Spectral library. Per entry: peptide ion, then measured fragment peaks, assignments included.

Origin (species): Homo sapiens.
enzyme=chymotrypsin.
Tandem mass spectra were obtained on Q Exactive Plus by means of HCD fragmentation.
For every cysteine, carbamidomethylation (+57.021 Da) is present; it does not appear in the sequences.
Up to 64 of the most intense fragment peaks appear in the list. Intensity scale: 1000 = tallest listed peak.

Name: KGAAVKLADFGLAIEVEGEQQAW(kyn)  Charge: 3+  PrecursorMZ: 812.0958
101.071 (350) "imm. Q"
102.055 (241) "imm. E"
110.071 (127)
120.081 (522) "b3-H2O(2+)"
129.065 (136) "int GA"
129.102 (586)
136.075 (288)
146.060 (296)
157.133 (146) "int LA-CO"
169.060 (146)
174.055 (165)
185.128 (172) "int LA"
187.071 (537) "int AD"
192.065 (857)
200.103 (149) "int QA"
209.092 (1000) "y1"
229.118 (174) "int EV"
235.107 (166) "int DF-CO"
240.097 (347)
243.133 (163) "int IE"
257.124 (346) "int QQ"
262.118 (252) "y2-H2O"
263.100 (130) "int DF"
280.129 (414) "y2"
298.102 (181)
315.129 (261) "int GEQ"
376.187 (140)
390.176 (197) "y3-H2O"
391.160 (249) "y3-NH3"
426.159 (190)
427.265 (524) "b5"
443.187 (141) "int GEQQ"
444.171 (135) "int EGEQ"
504.243 (150)
514.224 (220)
555.358 (134) "b6"
565.323 (142)
572.347 (229)
586.346 (255) "b12(2+)"
607.865 (311)
612.858 (140) "b13-H2O(2+)"
621.863 (760) "b13(2+)"
664.406 (144)
668.447 (130) "b7"
678.406 (446) "b14(2+)"
686.387 (152)
739.484 (187) "b8"
742.925 (740) "b15(2+)"
775.442 (129)
776.448 (134)
792.461 (335) "b16(2+)"
816.458 (136)
854.510 (216) "b9"
856.980 (233) "b17(2+)"
885.493 (189) "b18(2+)"
950.011 (163) "b19(2+)"
950.534 (187)
1014.043 (124) "b20(2+)"
1076.531 (135)
1077.539 (266)
1171.683 (176) "b12"
1176.612 (141)
1242.723 (261) "b13"
1356.799 (138)
Certainty: 90%

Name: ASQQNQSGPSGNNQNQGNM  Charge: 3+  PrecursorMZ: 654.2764
101.071 (729) "imm. Q"
104.053 (1000) "imm. M"
110.072 (205)
129.102 (526)
133.031 (222)
150.058 (788) "y1"
156.076 (117)
159.076 (203) "b2"
170.091 (113)
172.071 (252) "int GN"
210.087 (272)
216.097 (116) "int SQ"
226.082 (354)
240.097 (159)
243.109 (600) "int QN"
247.075 (226) "y2-NH3"
251.150 (124)
257.124 (259) "int QQ"
264.100 (330) "y2"
265.121 (135)
269.122 (184) "b3-H2O"
283.104 (198)
287.134 (219) "b3"
300.130 (114) "int NQG"
304.160 (116)
321.122 (225) "y3"
329.151 (118)
337.112 (144)
354.141 (220)
355.149 (137)
363.660 (175)
369.151 (112)
371.166 (192) "int QQN"
415.199 (389) "b4"
432.159 (118) "y4-NH3"
441.171 (133)
449.181 (122) "y4"
482.197 (116)
512.207 (137) "b5-NH3"
529.235 (333) "b5"
542.229 (116)
581.323 (185)
598.260 (121) "int PSGNNQ"
621.221 (122)
622.240 (160)
636.276 (236)
640.260 (171) "b6-NH3"
644.800 (125)
656.262 (145)
657.285 (318) "b6"
710.262 (113)
727.298 (111) "b7-NH3"
742.312 (121)
744.316 (172) "b7"
766.306 (157)
784.318 (195) "b8-NH3"
798.369 (111)
801.340 (258) "b8"
863.320 (119)
936.379 (114)
966.402 (133)
985.433 (115) "b10"
995.357 (128)
1012.407 (127)
Certainty: 99%

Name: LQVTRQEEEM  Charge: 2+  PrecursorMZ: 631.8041
101.071 (93) "imm. Q"
102.055 (166) "imm. E"
104.053 (92) "imm. M"
110.072 (132)
120.081 (74)
129.102 (401)
131.118 (468)
133.032 (71)
133.060 (97)
136.075 (96)
150.058 (322) "y1"
173.129 (63) "int VT-CO"
178.053 (90)
197.128 (78)
201.123 (59) "int VT"
208.096 (64)
210.025 (191)
213.087 (85)
214.154 (99) "a2"
220.092 (78)
225.123 (298) "b2-NH3"
240.133 (69)
241.081 (91) "int EE-H2O"
242.150 (886) "b2"
244.093 (228)
259.093 (55) "int EE"
261.090 (327) "y2-H2O"
263.138 (146)
279.101 (58) "y2"
299.171 (62)
315.130 (189)
341.220 (68) "b3"
384.151 (264)
402.160 (105)
410.743 (158)
483.214 (124)
492.760 (56) "b8(2+)"
545.296 (84)
550.830 (153)
557.833 (107)
566.258 (98) "y9-H2O(2+)"
598.369 (65) "b5"
614.317 (69)
622.345 (66)
622.862 (92)
623.364 (116)
623.850 (189)
660.336 (78)
717.358 (195)
724.436 (86)
743.373 (127)
773.341 (82)
821.339 (69) "y6"
827.483 (79)
855.471 (133) "b7"
872.410 (207)
922.392 (409) "y7"
956.502 (69)
984.509 (320) "b8"
1003.452 (86) "y8-H2O"
1021.460 (1000) "y8"
1113.548 (190) "b9"
1132.496 (95) "y9-NH3"
1149.520 (84) "y9"
Certainty: 99%

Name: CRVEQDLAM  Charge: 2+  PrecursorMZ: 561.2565
101.071 (46) "imm. Q"
102.055 (36) "imm. E"
104.053 (107) "imm. M"
110.071 (47)
120.081 (58)
127.087 (25)
129.102 (133)
130.050 (20)
132.102 (17)
133.032 (124)
136.075 (20)
143.118 (99)
150.058 (529) "y1"
156.076 (69)
157.096 (21)
157.133 (27) "int LA-CO"
166.086 (33)
171.113 (59)
171.148 (23)
173.092 (33)
173.129 (18)
175.089 (27)
182.081 (17)
185.128 (28) "int LA"
187.144 (39)
199.144 (45)
201.123 (60) "int VE-CO"
207.079 (71)
221.095 (257) "y2"
229.118 (39) "int VE"
240.134 (46)
244.092 (38) "int QD"
256.165 (110)
260.103 (18)
260.196 (33)
300.114 (23) "b2-NH3"
302.116 (21)
313.187 (17)
317.138 (35) "b2"
327.238 (77)
337.157 (56) "b5(2+)"
345.159 (19)
350.168 (18)
355.234 (31)
385.665 (21) "b6-H2O(2+)"
386.158 (47) "b6-NH3(2+)"
394.671 (256) "b6(2+)"
416.205 (23) "b3"
428.702 (28)
437.213 (37)
451.214 (19) "b7(2+)"
545.248 (94) "b4"
551.770 (18)
563.316 (21)
673.307 (53) "b5"
716.349 (26)
755.911 (26)
771.306 (28) "b6-NH3"
788.333 (1000) "b6"
859.372 (19)
873.418 (35) "a7"
901.417 (294) "b7"
944.461 (112) "a8"
972.454 (218) "b8"
Certainty: 99%